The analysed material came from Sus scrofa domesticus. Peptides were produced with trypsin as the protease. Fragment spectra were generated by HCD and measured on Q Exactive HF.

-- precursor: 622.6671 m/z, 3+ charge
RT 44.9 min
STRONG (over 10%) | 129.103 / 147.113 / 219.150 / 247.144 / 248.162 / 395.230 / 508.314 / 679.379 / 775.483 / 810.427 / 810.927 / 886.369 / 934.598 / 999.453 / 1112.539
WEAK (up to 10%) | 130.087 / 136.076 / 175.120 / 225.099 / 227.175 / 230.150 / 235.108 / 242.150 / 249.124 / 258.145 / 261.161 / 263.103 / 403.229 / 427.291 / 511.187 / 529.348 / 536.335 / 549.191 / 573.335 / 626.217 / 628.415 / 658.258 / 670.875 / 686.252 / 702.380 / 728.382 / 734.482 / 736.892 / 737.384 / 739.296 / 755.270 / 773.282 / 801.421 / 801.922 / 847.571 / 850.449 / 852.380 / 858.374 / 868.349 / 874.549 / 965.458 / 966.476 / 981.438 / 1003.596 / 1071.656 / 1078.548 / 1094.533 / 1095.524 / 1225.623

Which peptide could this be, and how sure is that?
FVFDGNDHSLIILFTK
Confidence in the match: 0.99
Alternative assignments: none in contention

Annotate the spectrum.
129.103,y(1)-H2O
130.087,y(1)-NH3
147.113,y(1)
219.150,a(2)
225.099,internal HS
227.175,internal LI
230.150,y(2)-H2O
235.108,internal FD-CO
247.144,b(2)
248.162,y(2)
249.124,internal FT
261.161,internal LF
263.103,internal FD
395.230,y(3)
427.291,internal SLII
508.314,y(4)
536.335,y(9)(2+)
679.379,y(12)(2+)
728.382,y(13)-NH3(2+)
734.482,y(6)
736.892,y(13)(2+)
801.421,y(14)-H2O(2+)
801.922,y(14)-H2O(2+) isotope
810.427,y(14)(2+)
810.927,y(14)(2+) isotope
847.571,y(7)
934.598,y(8)
1071.656,y(9)
Likely interfering peptide: AGLEVFVVVVGR/2 at m/z 622.87, with y(1) 175.120, b(3) 242.150, y(5) 529.348, y(6) 628.415, y(7) 775.483, y(8) 874.549, y(9) 1003.596